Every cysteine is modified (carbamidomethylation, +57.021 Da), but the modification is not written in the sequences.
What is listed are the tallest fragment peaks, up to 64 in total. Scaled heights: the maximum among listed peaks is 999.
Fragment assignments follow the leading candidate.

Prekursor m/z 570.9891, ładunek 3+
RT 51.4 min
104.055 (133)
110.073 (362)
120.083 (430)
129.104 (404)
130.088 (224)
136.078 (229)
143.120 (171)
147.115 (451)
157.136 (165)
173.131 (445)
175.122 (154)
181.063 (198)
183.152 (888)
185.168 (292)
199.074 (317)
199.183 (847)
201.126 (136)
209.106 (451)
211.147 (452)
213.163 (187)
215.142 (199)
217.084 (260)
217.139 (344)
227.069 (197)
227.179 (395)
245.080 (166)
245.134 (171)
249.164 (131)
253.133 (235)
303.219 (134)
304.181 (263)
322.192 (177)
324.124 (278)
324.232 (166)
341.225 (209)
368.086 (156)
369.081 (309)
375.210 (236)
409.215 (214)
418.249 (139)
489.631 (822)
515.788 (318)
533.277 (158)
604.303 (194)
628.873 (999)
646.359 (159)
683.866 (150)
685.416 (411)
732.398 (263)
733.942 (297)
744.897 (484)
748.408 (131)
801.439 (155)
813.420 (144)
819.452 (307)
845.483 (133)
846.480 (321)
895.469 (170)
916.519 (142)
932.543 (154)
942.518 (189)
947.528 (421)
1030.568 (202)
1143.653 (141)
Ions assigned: 628.87 (y11^2); 489.63 (y13^3); 147.12 (y1); 685.42 (y12^2); 129.10 (y1-H2O); 515.79 (y9^2); 733.94 (y13^2); 324.12 (b3-H2O); 732.40 (y6); 217.08 (a2); 130.09 (y1-NH3); 341.23 (internal ILN); 1030.57 (y9); 227.07 (b2-H2O); 604.30 (y5); 245.08 (b2); 324.23 (internal PII); 916.52 (y8); 1143.65 (y10); 845.48 (y7)
Assignment: EDPIILNALKDENVK
Match confidence: 99%
Mods: none
Molecular formula: C75H127N19O26
Intensity explained: 35%
Bonds covered: 10 of 14
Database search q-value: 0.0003

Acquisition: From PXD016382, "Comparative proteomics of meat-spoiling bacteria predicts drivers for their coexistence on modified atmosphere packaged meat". Experimental condition: material: bacterial cells; medium: meat simulation medium; time: exponential growth phase. Digestion of the proteins employed trypsin. The peptide ions were fragmented by HCD; the mass spectrometer was Q Exactive HF-X.